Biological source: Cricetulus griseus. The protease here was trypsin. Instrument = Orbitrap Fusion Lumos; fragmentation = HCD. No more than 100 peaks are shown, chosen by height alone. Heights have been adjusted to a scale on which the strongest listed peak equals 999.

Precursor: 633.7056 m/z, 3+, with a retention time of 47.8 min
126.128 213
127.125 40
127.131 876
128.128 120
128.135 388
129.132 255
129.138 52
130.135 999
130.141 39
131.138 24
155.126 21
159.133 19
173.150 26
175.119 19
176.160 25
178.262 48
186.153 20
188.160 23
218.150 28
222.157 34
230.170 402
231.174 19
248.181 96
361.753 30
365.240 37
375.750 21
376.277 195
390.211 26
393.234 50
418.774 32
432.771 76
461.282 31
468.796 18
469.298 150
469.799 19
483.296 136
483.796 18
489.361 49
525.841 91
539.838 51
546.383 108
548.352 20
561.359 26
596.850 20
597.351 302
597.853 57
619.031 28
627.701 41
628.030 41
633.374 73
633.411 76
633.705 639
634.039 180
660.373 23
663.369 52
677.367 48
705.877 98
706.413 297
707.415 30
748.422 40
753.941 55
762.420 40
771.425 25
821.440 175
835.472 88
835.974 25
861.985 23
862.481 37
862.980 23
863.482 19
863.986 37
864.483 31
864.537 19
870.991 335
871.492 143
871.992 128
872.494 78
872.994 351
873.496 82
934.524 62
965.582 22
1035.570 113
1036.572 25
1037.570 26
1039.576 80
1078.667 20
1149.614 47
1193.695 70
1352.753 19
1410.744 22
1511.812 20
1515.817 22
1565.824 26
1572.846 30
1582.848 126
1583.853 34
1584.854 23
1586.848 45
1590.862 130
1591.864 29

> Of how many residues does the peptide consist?
Number of residues: 10.

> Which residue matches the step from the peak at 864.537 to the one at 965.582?
Between the peaks lies a gap of 101.045, matching threonine (T), for which the residue mass is 101.048.

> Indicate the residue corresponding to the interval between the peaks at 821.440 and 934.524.
It works out to 113.084, which fits leucine or isoleucine (L/I) (residue mass 113.084).

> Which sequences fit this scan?
[TMT6plex]-YK[TMT6plex]NTLDC[Carbamidomethyl]GLK[TMT6plex]
How sure: very strong, 99%

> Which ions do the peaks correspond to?
130.135	tag reporter
127.131	tag reporter
633.705	precursor+++
230.170	intact tag
128.135	tag reporter
597.351	b6++
706.413	y4
129.132	tag reporter
126.128	tag reporter
376.277	y1
634.039	precursor+++ 13C
821.440	y5
483.296	b4++
128.128	tag reporter
1035.570	y7
546.383	y3
705.877	b8++
432.771	b3++
1193.695	b6
934.524	y6
597.853	b6++ 13C
753.941	y9++
129.138	tag reporter
539.838	b5++
393.234	b1
489.361	y2
677.367	b7++
1149.614	y8
627.701	precursor-H2O+++
628.030	precursor-H2O+++ 13C
127.125	tag reporter
762.420	b9++
130.141	tag reporter
365.240	a1
707.415	y4 13C
1037.570	y7 13C2
1036.572	y7 13C
131.138	tag reporter
965.582	b4
1410.744	b8
375.750	b2++
1078.667	b5
231.174	intact tag 13C
864.537	b3
483.796	b4++ 13C

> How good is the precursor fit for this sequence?
m/z calculated: 633.7041. Resulting error: +2.4 ppm.

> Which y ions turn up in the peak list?
y1, y2, y3, y4, y5, y6, y7, y8 and y9.

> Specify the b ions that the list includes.
b1, b2, b3, b4, b5, b6, b7, b8 and b9.